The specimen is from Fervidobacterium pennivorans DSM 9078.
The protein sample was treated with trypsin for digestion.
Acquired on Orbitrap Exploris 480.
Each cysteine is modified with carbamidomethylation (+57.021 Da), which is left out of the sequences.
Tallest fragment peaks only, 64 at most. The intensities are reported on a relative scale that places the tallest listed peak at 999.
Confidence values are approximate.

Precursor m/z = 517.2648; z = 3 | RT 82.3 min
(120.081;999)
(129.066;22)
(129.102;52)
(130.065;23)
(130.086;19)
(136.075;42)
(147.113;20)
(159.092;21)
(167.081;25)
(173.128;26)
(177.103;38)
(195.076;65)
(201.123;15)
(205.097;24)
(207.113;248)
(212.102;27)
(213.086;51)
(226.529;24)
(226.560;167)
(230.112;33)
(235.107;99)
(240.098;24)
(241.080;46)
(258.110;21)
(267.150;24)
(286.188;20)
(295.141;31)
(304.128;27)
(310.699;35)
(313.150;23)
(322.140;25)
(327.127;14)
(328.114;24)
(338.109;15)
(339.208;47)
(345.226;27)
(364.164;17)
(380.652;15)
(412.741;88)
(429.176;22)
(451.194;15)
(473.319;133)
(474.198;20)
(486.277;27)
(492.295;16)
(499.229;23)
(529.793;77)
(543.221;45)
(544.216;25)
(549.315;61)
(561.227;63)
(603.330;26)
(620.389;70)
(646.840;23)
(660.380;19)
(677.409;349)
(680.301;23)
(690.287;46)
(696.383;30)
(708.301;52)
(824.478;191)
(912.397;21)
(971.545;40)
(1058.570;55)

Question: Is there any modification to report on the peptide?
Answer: None to report.

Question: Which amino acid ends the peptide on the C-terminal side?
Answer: Lysine (K).

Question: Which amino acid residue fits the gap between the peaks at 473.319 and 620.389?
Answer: It works out to 147.070, which fits phenylalanine (F) (residue mass 147.068).

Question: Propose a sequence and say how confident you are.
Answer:
  QESFSFFGFGIRK [almost certain, 99%]

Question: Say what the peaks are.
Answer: 120.081 -> Imm-F | 129.102 -> y1-H2O+ | 130.086 -> y1-NH3+ | 147.113 -> y1+ | 177.103 -> FG-CO internal | 205.097 -> FG internal | 207.113 -> SF-CO internal | 230.112 -> a2+ | 235.107 -> SF internal | 240.098 -> b2-H2O+ | 241.080 -> b2-NH3+ | 258.110 -> b2+ | 286.188 -> y2-NH3+ | 304.128 -> SFS-H2O internal | 310.699 -> y5++ | 322.140 -> SFS internal | 327.127 -> b3-H2O+ | 328.114 -> b3-NH3+ | 339.208 -> y6++ | 412.741 -> y7++ | 473.319 -> y4+ | 474.198 -> b4-H2O+ | 486.277 -> y8++ | 529.793 -> y9++ | 561.227 -> b5-H2O+ | 603.330 -> y10++ | 620.389 -> y5+ | 646.840 -> y11++ | 660.380 -> y6-NH3+ | 677.409 -> y6+ | 708.301 -> b6-H2O+ | 824.478 -> y7+ | 912.397 -> b8-H2O+ | 971.545 -> y8+ | 1058.570 -> y9+

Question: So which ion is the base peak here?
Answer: m/z 120.081, ion Imm-F, the immonium ion of phenylalanine.